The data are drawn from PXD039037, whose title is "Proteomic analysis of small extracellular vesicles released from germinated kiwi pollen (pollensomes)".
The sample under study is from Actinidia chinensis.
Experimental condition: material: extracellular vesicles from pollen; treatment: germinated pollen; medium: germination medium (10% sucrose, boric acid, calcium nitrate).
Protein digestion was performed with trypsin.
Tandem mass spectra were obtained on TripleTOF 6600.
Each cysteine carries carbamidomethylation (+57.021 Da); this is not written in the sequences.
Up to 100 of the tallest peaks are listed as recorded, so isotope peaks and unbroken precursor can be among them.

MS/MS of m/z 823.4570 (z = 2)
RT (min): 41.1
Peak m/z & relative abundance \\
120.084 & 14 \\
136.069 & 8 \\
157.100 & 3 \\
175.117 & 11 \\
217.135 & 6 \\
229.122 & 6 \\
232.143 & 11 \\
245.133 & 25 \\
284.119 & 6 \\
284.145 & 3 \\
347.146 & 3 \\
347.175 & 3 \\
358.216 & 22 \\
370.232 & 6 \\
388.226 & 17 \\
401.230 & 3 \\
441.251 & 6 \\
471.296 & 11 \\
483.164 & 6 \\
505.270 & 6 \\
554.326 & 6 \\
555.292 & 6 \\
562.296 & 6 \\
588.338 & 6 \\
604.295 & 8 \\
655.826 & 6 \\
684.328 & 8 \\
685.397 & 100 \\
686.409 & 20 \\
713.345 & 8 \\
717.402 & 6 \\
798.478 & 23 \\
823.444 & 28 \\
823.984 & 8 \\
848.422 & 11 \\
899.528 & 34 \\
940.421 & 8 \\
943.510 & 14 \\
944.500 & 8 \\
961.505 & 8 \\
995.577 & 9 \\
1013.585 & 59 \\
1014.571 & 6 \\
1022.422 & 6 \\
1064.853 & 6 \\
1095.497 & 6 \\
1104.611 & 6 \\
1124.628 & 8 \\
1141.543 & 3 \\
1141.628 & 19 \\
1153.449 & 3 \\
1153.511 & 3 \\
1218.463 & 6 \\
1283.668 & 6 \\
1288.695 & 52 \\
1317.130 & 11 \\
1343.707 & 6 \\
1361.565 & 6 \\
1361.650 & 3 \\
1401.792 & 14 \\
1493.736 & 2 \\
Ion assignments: 175.117: y1 +R | 232.143: y2 +G | 388.226: y4 +GV | 588.338: y6 +SL | 685.397: y7 +P | 798.478: y8 +L | 899.528: y9 +T | 1013.585: y10 +N | 1141.628: y11 +Q | 1288.695: y12 +F | 1401.792: y13 +I | 245.133: b2 +ML | 358.216: b3 +I | 848.422: b7 | 961.505: b8 +L | 995.577: y10-18 | 1124.628: y11-17 | 943.510: b8-18 | 944.500: b8-17 | 217.135: a2 | 120.084: imm. F
Top hit: MLIFQNTLPSLGVGR
Reliability: confident
Next best: none close
Calculated mass: 1644.9021 Da
Precursor mass error: -1.6 ppm
Intensity explained: 65%
Cleavages seen: 11 of 14
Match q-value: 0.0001
Precursor neutral mass: 1644.899 Da
Order not fixed by the main ion series: M1-L2, S10-L11, G12-V13